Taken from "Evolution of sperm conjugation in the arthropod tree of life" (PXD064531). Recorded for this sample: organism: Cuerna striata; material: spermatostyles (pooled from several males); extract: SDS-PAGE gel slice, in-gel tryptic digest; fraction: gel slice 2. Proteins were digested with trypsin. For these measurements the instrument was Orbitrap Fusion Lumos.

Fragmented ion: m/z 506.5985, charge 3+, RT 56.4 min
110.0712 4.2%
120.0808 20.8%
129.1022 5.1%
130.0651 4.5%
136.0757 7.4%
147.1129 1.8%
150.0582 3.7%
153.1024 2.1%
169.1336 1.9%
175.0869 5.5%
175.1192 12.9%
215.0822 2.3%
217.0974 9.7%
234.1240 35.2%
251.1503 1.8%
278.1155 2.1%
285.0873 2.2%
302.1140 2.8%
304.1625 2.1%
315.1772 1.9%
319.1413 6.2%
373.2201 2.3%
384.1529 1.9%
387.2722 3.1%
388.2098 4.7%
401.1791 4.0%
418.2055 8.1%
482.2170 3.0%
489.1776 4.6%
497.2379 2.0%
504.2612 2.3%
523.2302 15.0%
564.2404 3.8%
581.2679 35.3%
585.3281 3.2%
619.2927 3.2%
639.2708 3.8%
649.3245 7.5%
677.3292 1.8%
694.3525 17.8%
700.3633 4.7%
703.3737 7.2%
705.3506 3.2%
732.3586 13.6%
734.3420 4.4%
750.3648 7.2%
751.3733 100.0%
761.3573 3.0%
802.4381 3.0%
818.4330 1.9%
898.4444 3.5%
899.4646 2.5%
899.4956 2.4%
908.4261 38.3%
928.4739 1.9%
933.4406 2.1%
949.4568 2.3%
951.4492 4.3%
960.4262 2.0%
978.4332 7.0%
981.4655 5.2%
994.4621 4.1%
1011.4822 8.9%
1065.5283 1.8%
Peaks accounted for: 175.1192 y1; 504.2612 y4; 373.2201 y3
Assignment: KLM(+15.99)ETPANLMTPR [60%]; KLMETPANLM(+15.99)TPR [30%]
Positional isomers that this scan does not fully resolve.
Probable second peptide in the scan: NFGLYNER, 2+, precursor 506.75. Ions: 304.1625 y2; 319.1413 b3; 418.2055 y3; 581.2679 y4; 694.3525 y5; 751.3733 y6; 898.4444 y7